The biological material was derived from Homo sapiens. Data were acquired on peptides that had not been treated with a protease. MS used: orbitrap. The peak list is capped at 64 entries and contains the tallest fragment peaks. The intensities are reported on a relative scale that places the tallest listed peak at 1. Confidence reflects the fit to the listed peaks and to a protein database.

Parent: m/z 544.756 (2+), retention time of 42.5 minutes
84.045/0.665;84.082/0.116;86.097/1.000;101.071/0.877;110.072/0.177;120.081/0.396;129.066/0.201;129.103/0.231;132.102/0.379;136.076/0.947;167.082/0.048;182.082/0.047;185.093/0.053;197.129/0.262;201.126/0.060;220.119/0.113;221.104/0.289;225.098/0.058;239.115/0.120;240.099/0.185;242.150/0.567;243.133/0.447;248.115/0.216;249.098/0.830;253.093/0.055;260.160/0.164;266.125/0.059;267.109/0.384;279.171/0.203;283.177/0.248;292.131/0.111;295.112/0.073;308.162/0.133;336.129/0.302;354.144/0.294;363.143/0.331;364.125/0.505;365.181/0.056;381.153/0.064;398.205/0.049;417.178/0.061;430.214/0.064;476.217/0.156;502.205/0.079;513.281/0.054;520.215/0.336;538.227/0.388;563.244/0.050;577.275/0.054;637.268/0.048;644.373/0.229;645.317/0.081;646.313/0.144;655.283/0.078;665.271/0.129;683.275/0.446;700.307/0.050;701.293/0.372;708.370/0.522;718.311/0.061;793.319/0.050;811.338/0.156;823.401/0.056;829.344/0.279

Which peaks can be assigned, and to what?
132.10 y1+ +I, 260.16 y2+ +Q, 267.11 b2+ +EH, 354.14 b3+ +S, 538.23 b5+ +PS, 701.29 b6+ +Y, 829.34 b7+ +Q, 242.15 y2-H2O+, 243.13 y2-NH3+, 249.10 b2-H2O+, 336.13 b3-H2O+, 520.22 b5-H2O+, 683.28 b6-H2O+, 811.34 b7-H2O+, 239.12 a2+, 167.08 int. SP-H2O, 185.09 int. SP, 225.10 int. HS, 292.13 int. YQ, 476.22 int. PSYQ, 84.05 Imm-E-H2O, 86.10 Imm-L/I, 101.07 Imm-Q, 110.07 Imm-H, 136.08 Imm-Y

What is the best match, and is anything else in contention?
#1 EHSPSYQQI (0.99)